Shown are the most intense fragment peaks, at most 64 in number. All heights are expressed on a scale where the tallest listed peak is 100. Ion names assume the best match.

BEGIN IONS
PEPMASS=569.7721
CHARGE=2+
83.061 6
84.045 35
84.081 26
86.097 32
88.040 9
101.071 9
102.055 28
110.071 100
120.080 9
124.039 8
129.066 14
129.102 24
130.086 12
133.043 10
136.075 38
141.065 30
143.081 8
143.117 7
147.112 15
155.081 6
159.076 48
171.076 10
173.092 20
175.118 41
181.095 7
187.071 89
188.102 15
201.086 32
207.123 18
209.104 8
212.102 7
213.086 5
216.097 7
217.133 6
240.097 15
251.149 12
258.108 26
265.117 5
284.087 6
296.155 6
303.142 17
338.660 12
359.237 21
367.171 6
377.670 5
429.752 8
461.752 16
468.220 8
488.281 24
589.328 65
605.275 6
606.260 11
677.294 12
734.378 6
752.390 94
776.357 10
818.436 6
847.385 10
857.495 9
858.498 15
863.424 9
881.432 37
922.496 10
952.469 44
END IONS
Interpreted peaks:
  84.045 imm(E-H2O)
  86.097 imm(L/I)
  102.055 imm(E)
  136.075 imm(Y)
  159.076 a2
  173.092 int. EA-CO
  175.118 y1
  187.071 b2
  201.086 int. EA
  240.097 b3-H2O
  258.108 b3
  265.117 int. YT
  359.237 y3
  468.220 y8-NH3^2
  488.281 y4
  589.328 y5
  734.378 y6-H2O
  752.390 y6
  863.424 y7-H2O
  881.432 y7
  952.469 y8
Suggested sequence: GEAEYTEAIR
Match confidence: 99%
Modified residues: none
Error: -0.5 ppm
Bonds covered: 7 of 9
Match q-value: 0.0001
Order not shown by the fragments: G1-E2, A8-I9

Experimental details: The study's record names Aedes aegypti and Dengue virus. Digest: trypsin.